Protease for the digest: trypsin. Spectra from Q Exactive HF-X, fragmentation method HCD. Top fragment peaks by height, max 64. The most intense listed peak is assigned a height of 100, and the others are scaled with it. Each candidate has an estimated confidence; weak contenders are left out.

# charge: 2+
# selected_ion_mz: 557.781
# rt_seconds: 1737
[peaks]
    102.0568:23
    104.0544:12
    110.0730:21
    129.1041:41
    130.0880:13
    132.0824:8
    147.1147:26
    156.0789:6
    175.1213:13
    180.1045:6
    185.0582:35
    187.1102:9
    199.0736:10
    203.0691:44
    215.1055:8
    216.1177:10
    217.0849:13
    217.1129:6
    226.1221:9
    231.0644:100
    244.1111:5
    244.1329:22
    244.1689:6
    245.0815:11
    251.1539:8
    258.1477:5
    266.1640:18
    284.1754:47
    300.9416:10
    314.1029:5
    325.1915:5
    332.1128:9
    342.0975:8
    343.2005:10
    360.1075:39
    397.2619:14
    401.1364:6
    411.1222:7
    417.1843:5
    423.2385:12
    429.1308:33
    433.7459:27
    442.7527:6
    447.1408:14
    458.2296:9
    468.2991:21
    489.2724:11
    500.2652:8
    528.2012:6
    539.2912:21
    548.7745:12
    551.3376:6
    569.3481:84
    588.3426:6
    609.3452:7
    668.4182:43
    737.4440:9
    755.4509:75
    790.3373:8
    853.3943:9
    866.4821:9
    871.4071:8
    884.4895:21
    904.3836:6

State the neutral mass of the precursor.
1113.547 Da [(m/z − 1.00728) × 2].

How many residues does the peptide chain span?
Residues: 10.

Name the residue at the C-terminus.
It is lysine (K).

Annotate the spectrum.
147.1147 is y1 +K | 284.1754 is y2 +H | 397.2619 is y3 +L | 468.2991 is y4 +A | 569.3481 is y5 +T | 668.4182 is y6 +V | 755.4509 is y7 +S | 884.4895 is y8 +E | 442.7527 is y8^2+ | 500.2652 is y9^2+ +D | 231.0644 is b2 +DD | 360.1075 is b3 +E | 447.1408 is b4 +S | 129.1041 is y1-H2O | 130.0880 is y1-NH3 | 266.1640 is y2-H2O | 551.3376 is y5-H2O | 737.4440 is y7-H2O | 866.4821 is y8-H2O | 433.7459 is y8-H2O^2+ | 342.0975 is b3-H2O | 429.1308 is b4-H2O | 528.2012 is b5-H2O | 203.0691 is a2 | 332.1128 is a3 | 548.7745 is precursor-H2O^2+ | 187.1102 is int(SV) | 199.0736 is int(ES-H2O) | 217.0849 is int(ES) | 245.0815 is int(DE) | 251.1539 is int(LH) | 423.2385 is int(TALH) | 102.0568 is imm(E) | 110.0730 is imm(H)

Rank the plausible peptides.
DDESVTALHK
Certainty: very strong
Other contenders: n/a

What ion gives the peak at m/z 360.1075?
Ion: b3. m/z: 360.1075. Corresponds to the first 3 residues (DDE), charge 1+.

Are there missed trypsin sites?
Zero missed sites.

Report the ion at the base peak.
The peak at m/z 231.0644 belongs to b2, i.e. the first 2 residues (DD), charge 1+.